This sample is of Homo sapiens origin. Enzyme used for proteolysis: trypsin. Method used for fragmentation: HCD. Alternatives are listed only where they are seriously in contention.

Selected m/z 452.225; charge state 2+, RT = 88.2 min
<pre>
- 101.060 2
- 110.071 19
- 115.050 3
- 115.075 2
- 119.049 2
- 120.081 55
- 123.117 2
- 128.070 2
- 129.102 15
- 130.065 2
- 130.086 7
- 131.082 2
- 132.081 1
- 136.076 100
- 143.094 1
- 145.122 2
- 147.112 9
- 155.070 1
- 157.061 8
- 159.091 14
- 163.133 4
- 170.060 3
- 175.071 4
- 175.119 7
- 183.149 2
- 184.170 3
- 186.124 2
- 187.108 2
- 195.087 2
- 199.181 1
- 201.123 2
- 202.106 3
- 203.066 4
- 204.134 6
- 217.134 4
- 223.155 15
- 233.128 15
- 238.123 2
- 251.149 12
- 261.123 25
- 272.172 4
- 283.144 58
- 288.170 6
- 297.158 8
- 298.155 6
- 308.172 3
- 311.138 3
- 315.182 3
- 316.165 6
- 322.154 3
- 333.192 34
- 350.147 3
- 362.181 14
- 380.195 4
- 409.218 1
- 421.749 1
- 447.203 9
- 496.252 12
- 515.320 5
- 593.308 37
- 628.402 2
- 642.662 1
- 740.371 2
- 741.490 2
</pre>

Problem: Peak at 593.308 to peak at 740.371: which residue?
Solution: Taking the difference yields 147.063, in agreement with phenylalanine (F), residue mass 147.068.

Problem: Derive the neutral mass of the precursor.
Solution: It is 902.435 Da, since (m/z − 1.00728) × 2 gives that value.

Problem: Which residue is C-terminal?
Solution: K (lysine).

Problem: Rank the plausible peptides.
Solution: YFPYWK
Reliability: 0.99
Next best: none

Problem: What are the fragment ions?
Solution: 120.08 F immonium | 129.10 y1-H2O | 130.09 y1-NH3 | 136.08 Y immonium | 147.11 y1 | 159.09 W immonium | 233.13 PY-CO internal | 261.12 PY internal | 283.14 a2 | 297.16 y4^2+ | 311.14 b2 | 315.18 y2-H2O | 316.17 y2-NH3 | 322.15 YW-CO internal | 333.19 y2 | 350.15 YW internal | 362.18 y5-NH3^2+ | 380.20 a3 | 447.20 PYW internal | 496.25 y3 | 593.31 y4 | 740.37 y5

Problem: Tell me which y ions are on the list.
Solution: y1, y2, y3, y4 and y5.

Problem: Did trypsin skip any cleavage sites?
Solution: No.

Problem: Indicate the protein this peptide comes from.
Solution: Doublecortin domain-containing protein 2C (DCDC2C, A8MYV0), residues 213 to 218.

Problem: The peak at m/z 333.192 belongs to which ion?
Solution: It is y2 at m/z 333.192: the last 2 residues (WK), charge 1+.